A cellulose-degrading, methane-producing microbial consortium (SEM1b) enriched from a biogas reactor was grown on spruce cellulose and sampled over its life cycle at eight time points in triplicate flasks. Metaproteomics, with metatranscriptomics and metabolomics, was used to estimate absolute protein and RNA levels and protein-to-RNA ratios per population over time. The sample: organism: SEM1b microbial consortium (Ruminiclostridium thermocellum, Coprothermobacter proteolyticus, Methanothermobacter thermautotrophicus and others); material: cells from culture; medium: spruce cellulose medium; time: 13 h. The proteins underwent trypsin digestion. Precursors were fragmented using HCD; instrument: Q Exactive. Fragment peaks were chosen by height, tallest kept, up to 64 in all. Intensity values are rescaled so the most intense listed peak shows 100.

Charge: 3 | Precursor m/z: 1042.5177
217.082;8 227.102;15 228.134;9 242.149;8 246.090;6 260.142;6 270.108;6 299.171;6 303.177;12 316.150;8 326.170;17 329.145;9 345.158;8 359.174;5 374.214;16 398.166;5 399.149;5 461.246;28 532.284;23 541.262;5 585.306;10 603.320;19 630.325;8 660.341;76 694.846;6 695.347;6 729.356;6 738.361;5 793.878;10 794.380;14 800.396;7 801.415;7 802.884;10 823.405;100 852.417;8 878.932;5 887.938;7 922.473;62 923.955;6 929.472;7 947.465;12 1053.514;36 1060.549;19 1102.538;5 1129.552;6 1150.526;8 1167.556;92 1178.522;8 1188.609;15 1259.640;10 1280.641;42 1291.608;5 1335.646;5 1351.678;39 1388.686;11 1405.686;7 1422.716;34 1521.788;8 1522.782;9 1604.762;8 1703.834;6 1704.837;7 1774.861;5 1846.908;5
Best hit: KMPEVGGTFIQAESEVAAINMVYGAASAGAR (prob. 99%)
Modified residues: none
Calculated monoisotopic mass: 3124.5322 Da
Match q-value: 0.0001
Protein: Pyruvate flavodoxin/ferredoxin oxidoreductase domain protein (Cthe_0866, A3DDS1)
Position in protein: 37-67
Taxon: Acetivibrio thermocellus
Precursor neutral mass: 3124.531 Da
Order not shown by the fragments: K1-M2, P3-V5, G6-T8, G29-R31
What each peak is: 217.082 int(ES) | 227.102 int(PE) | 228.134 int(IN) | 242.149 int(IQ) | 246.090 int(NM) | 260.142 b2 | 299.171 int(AIN) | 303.177 y3 | 316.150 int(SEV) | 326.170 int(PEV) | 329.145 int(QAE) | 345.158 int(NMV) | 359.174 int(INM) | 374.214 y4 | 461.246 y5 | 532.284 y6 | 541.262 int(PEVGGT) | 585.306 b5 | 603.320 y7 | 630.325 b12^2 | 660.341 y8 | 694.846 b13^2 | 695.347 b13^2 isotope | 729.356 b14-18^2 | 738.361 b14^2 | 793.878 b15-18^2 | 794.380 b15-18^2 isotope | 800.396 b8 | 802.884 b15^2 | 823.405 y9 | 852.417 b16^2 | 878.932 b17-18^2 | 887.938 b17^2 | 922.473 y10 | 947.465 b9 | 1053.514 y11 | 1060.549 b10 | 1102.538 b21^2 | 1150.526 y12-17 | 1167.556 y12 | 1188.609 b11 | 1259.640 b12 | 1280.641 y13 | 1351.678 y14 | 1388.686 b13 | 1405.686 y15-17 | 1422.716 y15 | 1521.788 y16 | 1522.782 y16 isotope | 1604.762 b15 | 1703.834 b16 | 1704.837 b16 isotope | 1774.861 b17